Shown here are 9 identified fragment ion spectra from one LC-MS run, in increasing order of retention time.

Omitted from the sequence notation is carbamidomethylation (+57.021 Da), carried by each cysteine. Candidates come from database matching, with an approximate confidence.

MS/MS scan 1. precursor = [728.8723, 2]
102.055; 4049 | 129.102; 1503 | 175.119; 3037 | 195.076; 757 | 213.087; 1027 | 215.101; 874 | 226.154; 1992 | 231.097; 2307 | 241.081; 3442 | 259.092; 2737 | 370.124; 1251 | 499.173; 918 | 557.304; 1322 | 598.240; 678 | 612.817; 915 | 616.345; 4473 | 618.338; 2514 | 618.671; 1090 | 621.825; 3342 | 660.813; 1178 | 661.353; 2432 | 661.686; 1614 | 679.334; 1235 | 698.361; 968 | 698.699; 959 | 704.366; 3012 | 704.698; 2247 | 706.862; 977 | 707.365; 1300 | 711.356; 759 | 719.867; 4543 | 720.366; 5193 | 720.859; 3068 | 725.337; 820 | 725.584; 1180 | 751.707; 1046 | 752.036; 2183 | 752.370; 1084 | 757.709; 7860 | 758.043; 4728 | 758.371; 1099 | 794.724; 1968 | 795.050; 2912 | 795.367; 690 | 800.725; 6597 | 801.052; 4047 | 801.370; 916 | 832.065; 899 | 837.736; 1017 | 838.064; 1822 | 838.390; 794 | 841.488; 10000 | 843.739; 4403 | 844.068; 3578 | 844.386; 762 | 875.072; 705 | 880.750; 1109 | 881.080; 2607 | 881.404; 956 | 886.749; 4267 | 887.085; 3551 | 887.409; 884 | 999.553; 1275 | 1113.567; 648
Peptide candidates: {"VDENGTPKPSSLGR": "99%"}
Molecular formula: C60H101N19O23 | Bonds covered: 7 of 13 | Stretches of unproven order: G5-T6, P7-K8, P9-G13
Peak annotations:
m/z 102.055: Imm-E
m/z 175.119: y1
m/z 215.101: b2
m/z 557.304: y11++
m/z 598.240: b6-H2O
m/z 612.817: y12-H2O++
m/z 616.345: y6
m/z 621.825: y12++
m/z 679.334: y13++
m/z 719.867: p-H2O++
m/z 720.366: p-NH3++
m/z 841.488: y8
m/z 999.553: y10

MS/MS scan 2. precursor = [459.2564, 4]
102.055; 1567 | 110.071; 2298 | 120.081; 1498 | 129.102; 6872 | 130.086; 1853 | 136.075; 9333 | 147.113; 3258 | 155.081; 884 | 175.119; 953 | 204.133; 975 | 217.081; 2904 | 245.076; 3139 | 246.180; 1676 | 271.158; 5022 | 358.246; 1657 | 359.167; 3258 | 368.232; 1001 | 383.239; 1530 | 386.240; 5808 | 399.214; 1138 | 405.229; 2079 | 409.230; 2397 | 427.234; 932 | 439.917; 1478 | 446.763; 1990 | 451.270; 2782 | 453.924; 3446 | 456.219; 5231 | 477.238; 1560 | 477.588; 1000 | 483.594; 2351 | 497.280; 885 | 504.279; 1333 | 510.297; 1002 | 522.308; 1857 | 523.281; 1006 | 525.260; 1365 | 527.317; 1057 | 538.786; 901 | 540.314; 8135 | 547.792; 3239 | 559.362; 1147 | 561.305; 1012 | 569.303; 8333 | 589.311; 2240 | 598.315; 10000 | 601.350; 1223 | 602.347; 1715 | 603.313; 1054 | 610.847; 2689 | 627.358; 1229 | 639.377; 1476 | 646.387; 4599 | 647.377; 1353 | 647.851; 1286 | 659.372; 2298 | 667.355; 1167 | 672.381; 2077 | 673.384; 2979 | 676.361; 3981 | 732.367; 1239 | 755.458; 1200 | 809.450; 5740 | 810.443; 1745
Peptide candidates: {"KGSIPGVTSDHMKLHVK": "99%"}
Molecular formula: C80H136N24O23S | Bonds covered: 12 of 16 | Stretches of unproven order: G2-I4, M12-L14
Peak annotations:
m/z 110.071: Imm-H
m/z 129.102: y1-H2O
m/z 130.086: y1-NH3
m/z 147.113: y1
m/z 155.081: internal-PG
m/z 246.180: y2
m/z 358.246: a4
m/z 368.232: b4-H2O
m/z 383.239: y3
m/z 386.240: b4
m/z 399.214: y10+++
m/z 405.229: b9-H2O++
m/z 427.234: y16++++
m/z 446.763: y7++
m/z 483.594: y13+++
m/z 504.279: y8++
m/z 522.308: b6-H2O
m/z 523.281: b6-NH3
m/z 538.786: y9-H2O++
m/z 540.314: b6
m/z 547.792: y9++
m/z 569.303: y16+++
m/z 589.311: y10-H2O++
m/z 598.315: y10++
m/z 639.377: b7
m/z 647.851: y11++
m/z 667.355: y12-H2O++
m/z 676.361: y12++
m/z 755.458: y6
m/z 809.450: b9-H2O
m/z 810.443: b9-NH3
Likely co-fragmented peptide: SRDPIYSNKLGK, charge 3, m/z 459.92; its peaks: y2 204.133, b3 359.167, b4 456.219, y6 646.387, b6 732.367

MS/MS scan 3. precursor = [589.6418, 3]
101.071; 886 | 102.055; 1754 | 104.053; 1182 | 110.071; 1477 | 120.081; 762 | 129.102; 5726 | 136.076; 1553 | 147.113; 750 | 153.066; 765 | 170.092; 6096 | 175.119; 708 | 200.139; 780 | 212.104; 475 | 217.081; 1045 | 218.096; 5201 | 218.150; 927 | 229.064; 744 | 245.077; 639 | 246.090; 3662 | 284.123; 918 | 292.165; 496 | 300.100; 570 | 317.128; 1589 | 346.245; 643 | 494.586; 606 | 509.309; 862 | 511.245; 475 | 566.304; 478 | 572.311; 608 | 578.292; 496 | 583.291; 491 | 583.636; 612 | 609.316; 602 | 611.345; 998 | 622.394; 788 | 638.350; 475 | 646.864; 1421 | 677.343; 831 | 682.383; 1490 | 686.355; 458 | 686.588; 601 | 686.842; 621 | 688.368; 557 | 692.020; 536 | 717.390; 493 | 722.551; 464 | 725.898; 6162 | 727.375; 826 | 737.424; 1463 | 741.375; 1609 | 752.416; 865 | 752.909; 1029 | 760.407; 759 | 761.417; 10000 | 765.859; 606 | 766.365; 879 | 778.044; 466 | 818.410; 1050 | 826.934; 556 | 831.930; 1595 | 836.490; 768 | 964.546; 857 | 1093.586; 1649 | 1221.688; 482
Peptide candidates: {"NMASAAKEQVDIYKAK": "99%"}
Molecular formula: C76H127N21O25S | Bonds covered: 15 of 15 | Stretches of unproven order: none
Peak annotations:
m/z 101.071: Imm-Q
m/z 102.055: Imm-E
m/z 104.053: Imm-M
m/z 129.102: y1-H2O
m/z 136.076: Imm-Y
m/z 147.113: y1
m/z 200.139: y2-H2O
m/z 218.096: a2
m/z 218.150: y2
m/z 229.064: b2-NH3
m/z 246.090: b2
m/z 292.165: internal-YK
m/z 300.100: b3-NH3
m/z 317.128: b3
m/z 346.245: y3
m/z 509.309: y4
m/z 583.636: p-H2O+++
m/z 611.345: y10++
m/z 622.394: y5
m/z 638.350: y11-NH3++
m/z 646.864: y11++
m/z 682.383: y12++
m/z 717.390: y13-NH3++
m/z 725.898: y13++
m/z 737.424: y6
m/z 752.416: y14-H2O++
m/z 752.909: y14-NH3++
m/z 761.417: y14++
m/z 826.934: y15++
m/z 836.490: y7
m/z 964.546: y8
m/z 1093.586: y9
m/z 1221.688: y10

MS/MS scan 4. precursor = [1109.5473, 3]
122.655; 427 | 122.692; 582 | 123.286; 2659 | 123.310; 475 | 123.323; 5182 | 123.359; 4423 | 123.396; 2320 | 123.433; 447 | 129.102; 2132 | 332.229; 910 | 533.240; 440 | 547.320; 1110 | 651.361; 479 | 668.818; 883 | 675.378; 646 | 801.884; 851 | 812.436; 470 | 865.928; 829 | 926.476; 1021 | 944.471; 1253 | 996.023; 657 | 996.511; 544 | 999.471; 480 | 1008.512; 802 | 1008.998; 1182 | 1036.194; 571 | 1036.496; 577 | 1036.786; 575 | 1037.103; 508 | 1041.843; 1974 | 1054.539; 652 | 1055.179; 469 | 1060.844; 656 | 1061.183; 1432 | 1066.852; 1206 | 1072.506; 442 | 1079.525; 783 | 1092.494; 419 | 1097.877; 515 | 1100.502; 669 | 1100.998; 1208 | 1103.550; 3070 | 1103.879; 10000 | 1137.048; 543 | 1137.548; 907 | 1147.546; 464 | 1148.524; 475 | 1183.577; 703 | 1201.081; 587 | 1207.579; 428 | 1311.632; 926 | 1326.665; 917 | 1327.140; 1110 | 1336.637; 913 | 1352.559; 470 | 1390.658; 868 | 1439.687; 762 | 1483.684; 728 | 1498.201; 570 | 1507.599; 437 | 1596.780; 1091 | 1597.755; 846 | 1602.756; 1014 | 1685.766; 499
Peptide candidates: {"RFYLAGNQEQEFLKYQQEQGGHQSQKGK": "99%"}
Molecular formula: C146H220N44O46 | Bonds covered: 16 of 27 | Stretches of unproven order: R1-A5, G6-E9, S24-Q25, K26-K28
Peak annotations:
m/z 129.102: y1-H2O
m/z 332.229: y3
m/z 547.320: y5
m/z 651.361: b5
m/z 668.818: b11++
m/z 675.378: y6
m/z 801.884: y14++
m/z 812.436: y7
m/z 865.928: y15++
m/z 926.476: y9
m/z 944.471: b15++
m/z 1008.512: b16++
m/z 1054.539: y10
m/z 1079.525: b9
m/z 1103.550: p-H2O+++
m/z 1103.879: p-NH3+++
m/z 1137.048: b18++
m/z 1137.548: b18++ 13C
m/z 1183.577: y11
m/z 1201.081: b19++
m/z 1207.579: b10
m/z 1311.632: y12
m/z 1336.637: b11
m/z 1390.658: b23++
m/z 1439.687: y13
m/z 1483.684: b12
m/z 1498.201: b25++
m/z 1596.780: b13
m/z 1602.756: y14

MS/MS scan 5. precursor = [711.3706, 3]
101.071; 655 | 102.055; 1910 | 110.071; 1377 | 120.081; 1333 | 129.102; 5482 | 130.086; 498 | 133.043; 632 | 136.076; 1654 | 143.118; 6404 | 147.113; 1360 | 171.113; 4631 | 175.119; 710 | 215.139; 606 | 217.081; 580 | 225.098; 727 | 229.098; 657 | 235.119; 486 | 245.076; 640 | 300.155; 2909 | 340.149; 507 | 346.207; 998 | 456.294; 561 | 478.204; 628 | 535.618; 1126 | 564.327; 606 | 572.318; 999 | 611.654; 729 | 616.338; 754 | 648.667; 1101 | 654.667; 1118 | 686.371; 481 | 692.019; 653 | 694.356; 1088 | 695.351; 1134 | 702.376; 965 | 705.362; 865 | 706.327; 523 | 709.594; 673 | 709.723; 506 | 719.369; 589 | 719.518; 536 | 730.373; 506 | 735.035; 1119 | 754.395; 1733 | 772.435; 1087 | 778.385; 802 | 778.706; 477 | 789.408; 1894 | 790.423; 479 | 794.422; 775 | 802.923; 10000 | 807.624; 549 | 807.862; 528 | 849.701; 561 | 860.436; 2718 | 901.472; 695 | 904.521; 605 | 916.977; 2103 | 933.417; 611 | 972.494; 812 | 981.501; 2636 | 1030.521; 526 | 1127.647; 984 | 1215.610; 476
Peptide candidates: {"GLEIDPHNEPLKSGLADAQK": "99%"}
Molecular formula: C92H150N26O32 | Bonds covered: 11 of 19 | Stretches of unproven order: G1-L2, H7-E9, P10-L11, G14-D17, A18-Q19
Peak annotations:
m/z 101.071: Imm-Q
m/z 102.055: Imm-E
m/z 110.071: Imm-H
m/z 129.102: y1-H2O
m/z 130.086: y1-NH3
m/z 143.118: a2
m/z 147.113: y1
m/z 171.113: b2
m/z 235.119: internal-PH
m/z 300.155: b3
m/z 346.207: y3
m/z 478.204: internal-PHNE
m/z 564.327: y11++
m/z 611.654: y17+++
m/z 654.667: y18+++
m/z 702.376: y7
m/z 705.362: p-H2O+++
m/z 754.395: y14++
m/z 789.408: y8
m/z 802.923: y15++
m/z 860.436: y16++
m/z 916.977: y17++
m/z 972.494: y18-H2O++
m/z 981.501: y18++
m/z 1127.647: y11
m/z 1215.610: b11

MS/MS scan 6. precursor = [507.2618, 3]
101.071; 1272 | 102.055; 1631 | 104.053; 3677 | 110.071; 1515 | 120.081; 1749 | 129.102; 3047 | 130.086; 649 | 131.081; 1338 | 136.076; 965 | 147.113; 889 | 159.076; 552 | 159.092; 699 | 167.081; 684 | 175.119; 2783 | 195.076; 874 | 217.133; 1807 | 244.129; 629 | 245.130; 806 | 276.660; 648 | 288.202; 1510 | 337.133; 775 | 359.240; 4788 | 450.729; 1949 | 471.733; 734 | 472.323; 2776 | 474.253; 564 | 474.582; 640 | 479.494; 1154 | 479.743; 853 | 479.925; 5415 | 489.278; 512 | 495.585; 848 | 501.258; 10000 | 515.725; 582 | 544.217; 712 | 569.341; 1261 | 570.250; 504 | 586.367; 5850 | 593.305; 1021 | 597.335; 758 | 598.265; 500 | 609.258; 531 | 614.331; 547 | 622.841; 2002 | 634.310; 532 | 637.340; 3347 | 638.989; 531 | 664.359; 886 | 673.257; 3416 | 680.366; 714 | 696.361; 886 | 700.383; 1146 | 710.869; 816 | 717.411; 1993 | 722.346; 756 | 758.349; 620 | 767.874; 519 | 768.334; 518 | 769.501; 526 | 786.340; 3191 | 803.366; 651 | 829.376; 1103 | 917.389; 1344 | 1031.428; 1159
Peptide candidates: {"QM[Oxidation]ERELMNLAIR": "99%"}
Molecular formula: C62H110N20O20S2 | Bonds covered: 8 of 11 | Stretches of unproven order: E3-L6
Peak annotations:
m/z 101.071: a1
m/z 102.055: Imm-E
m/z 104.053: Imm-M
m/z 175.119: y1
m/z 245.130: internal-LM
m/z 288.202: y2
m/z 337.133: b5-NH3++
m/z 359.240: y3
m/z 472.323: y4
m/z 501.258: p-H2O+++
m/z 515.725: b8-H2O++
m/z 544.217: b4-NH3
m/z 569.341: y5-NH3
m/z 586.367: y5
m/z 614.331: y10-NH3++
m/z 622.841: y10++
m/z 664.359: y11-CH4SO++
m/z 673.257: b5-NH3
m/z 696.361: y11++
m/z 700.383: y6-NH3
m/z 717.411: y6
m/z 786.340: b6-NH3
m/z 803.366: b6
m/z 917.389: b7-NH3
m/z 1031.428: b8-NH3

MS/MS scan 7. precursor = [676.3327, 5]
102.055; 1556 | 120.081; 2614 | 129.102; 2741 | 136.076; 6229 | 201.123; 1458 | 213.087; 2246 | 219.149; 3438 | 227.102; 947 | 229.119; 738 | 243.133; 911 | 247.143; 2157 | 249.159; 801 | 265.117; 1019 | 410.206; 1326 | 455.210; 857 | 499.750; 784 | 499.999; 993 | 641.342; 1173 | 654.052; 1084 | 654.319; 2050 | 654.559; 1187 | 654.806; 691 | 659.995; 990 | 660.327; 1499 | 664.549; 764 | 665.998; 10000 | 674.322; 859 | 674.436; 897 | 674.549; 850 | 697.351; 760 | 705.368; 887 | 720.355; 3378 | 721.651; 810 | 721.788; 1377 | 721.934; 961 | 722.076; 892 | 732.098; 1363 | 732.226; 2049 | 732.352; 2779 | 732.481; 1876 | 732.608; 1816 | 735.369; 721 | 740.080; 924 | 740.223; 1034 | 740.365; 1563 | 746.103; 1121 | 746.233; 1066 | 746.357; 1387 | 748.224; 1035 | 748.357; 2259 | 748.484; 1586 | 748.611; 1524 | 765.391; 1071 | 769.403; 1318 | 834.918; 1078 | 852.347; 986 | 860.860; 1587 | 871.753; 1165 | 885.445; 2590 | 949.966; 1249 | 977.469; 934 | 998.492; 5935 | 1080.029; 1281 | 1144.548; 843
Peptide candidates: {"VFYLAGNPDIEYPETMQQQQQQKSHGGRK": "90%"}
Molecular formula: C147H225N43O47S | Bonds covered: 13 of 28 | Stretches of unproven order: V1-F2, L4-N7, P8-D9, Q18-K23, S24-K29
Peak annotations:
m/z 102.055: Imm-E
m/z 120.081: Imm-F
m/z 129.102: y1-H2O
m/z 136.076: Imm-Y
m/z 201.123: internal-DI-CO
m/z 213.087: internal-PD
m/z 219.149: a2
m/z 227.102: internal-PE
m/z 229.119: internal-DI
m/z 243.133: internal-IE
m/z 247.143: b2
m/z 410.206: b3
m/z 455.210: internal-PDIE
m/z 641.342: y6
m/z 665.998: y17+++
m/z 705.368: y12++
m/z 720.355: y18+++
m/z 748.357: b7-NH3
m/z 765.391: b7
m/z 769.403: y13++
m/z 834.918: y14++
m/z 871.753: y22+++
m/z 885.445: y15++
m/z 949.966: y16++
m/z 977.469: b9
m/z 998.492: y17++
m/z 1080.029: y18++
m/z 1144.548: y19++

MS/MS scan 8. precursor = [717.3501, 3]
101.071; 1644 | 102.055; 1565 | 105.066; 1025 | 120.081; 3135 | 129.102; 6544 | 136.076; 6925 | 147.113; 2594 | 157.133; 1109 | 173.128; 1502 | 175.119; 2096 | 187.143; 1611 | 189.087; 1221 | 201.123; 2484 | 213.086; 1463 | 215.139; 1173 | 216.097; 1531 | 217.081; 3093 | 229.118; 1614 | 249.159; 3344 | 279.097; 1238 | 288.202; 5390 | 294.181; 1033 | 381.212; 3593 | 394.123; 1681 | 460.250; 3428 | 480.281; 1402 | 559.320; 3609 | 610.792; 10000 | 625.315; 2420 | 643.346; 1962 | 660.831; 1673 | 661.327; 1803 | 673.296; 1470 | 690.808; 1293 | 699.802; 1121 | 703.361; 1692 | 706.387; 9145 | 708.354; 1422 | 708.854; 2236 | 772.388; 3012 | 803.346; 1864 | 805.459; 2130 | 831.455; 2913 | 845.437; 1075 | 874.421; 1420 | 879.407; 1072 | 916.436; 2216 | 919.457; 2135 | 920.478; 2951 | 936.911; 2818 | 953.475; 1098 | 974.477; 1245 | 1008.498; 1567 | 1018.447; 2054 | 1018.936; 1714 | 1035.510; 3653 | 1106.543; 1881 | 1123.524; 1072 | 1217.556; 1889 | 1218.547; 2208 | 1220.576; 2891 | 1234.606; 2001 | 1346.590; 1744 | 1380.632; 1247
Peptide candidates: {"TDESKQNIGAADDVFVGDIR": "99%"}
Molecular formula: C90H144N26O35 | Bonds covered: 12 of 19 | Stretches of unproven order: T1-D2, E3-N7, G9-A10, G17-D18
Peak annotations:
m/z 101.071: Imm-Q
m/z 102.055: Imm-E
m/z 120.081: Imm-F
m/z 175.119: y1
m/z 189.087: a2
m/z 217.081: b2
m/z 288.202: y2
m/z 460.250: y4
m/z 559.320: y5
m/z 673.296: b13++
m/z 706.387: y6
m/z 803.346: b7
m/z 805.459: y7
m/z 916.436: b8
m/z 920.478: y8
m/z 1035.510: y9
m/z 1106.543: y10
m/z 1234.606: y12
Likely co-fragmented peptide: LTPDYDALDVANK, charge 2, m/z 717.85; its peaks: y1 147.113, b2 215.139, y8 845.437, y9 1008.498, y10 1123.524, y11 1220.576

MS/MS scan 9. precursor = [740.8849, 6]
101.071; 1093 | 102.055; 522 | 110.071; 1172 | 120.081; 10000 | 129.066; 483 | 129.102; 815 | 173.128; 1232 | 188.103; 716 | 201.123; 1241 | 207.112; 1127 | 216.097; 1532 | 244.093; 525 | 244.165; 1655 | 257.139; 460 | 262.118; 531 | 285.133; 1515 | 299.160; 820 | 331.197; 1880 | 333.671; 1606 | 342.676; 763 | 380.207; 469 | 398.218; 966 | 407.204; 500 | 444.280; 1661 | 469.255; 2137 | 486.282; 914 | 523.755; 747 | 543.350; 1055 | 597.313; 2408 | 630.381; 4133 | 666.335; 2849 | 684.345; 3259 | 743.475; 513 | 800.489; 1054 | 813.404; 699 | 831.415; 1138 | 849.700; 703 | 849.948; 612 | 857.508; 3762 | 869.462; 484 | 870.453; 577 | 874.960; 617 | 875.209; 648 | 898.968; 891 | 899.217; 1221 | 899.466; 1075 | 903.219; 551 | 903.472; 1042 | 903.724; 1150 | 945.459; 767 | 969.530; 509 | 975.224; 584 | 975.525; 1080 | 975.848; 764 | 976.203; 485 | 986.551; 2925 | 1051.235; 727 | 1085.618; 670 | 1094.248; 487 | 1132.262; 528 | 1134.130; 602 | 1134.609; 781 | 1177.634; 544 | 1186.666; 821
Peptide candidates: {"HFLAQSFNTNEDIAEKLQSPDDERKQIVTVEGGLSVISPK": "99%"}
Molecular formula: C194H311N53O66 | Bonds covered: 21 of 39 | Stretches of unproven order: H1-F2, D12-Q18, S19-V28, G33-L34, P39-K40
Peak annotations:
m/z 101.071: Imm-Q
m/z 102.055: Imm-E
m/z 110.071: Imm-H
m/z 120.081: Imm-F
m/z 129.102: y1-H2O
m/z 173.128: internal-VT-CO
m/z 188.103: internal-QS-CO
m/z 201.123: internal-VT
m/z 216.097: internal-QS
m/z 244.093: internal-NE
m/z 244.165: y2
m/z 257.139: a2
m/z 262.118: internal-FN
m/z 285.133: b2
m/z 299.160: b5++
m/z 331.197: y3
m/z 333.671: b6-H2O++
m/z 342.676: b6++
m/z 380.207: b3-H2O
m/z 398.218: b3
m/z 407.204: b7-H2O++
m/z 444.280: y4
m/z 469.255: b4
m/z 523.755: b9++
m/z 543.350: y5
m/z 597.313: b5
m/z 630.381: y6
m/z 666.335: b6-H2O
m/z 684.345: b6
m/z 800.489: y8
m/z 813.404: b7-H2O
m/z 831.415: b7
m/z 857.508: y9
m/z 945.459: b8
m/z 969.530: y10-NH3
m/z 986.551: y10
m/z 1051.235: y29+++
m/z 1085.618: y11
m/z 1094.248: y30+++
m/z 1132.262: y31+++
m/z 1177.634: y22++
m/z 1186.666: y12

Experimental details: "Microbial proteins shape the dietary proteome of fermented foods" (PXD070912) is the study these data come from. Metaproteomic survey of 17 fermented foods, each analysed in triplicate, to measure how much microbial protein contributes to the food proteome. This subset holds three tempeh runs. Experimental condition: material: tempeh; extract: SDS lysate, S-Trap tryptic peptides. Proteins were cut into peptides with trypsin. The fragmentation method was HCD, and the measurements were made on Orbitrap Exploris 480.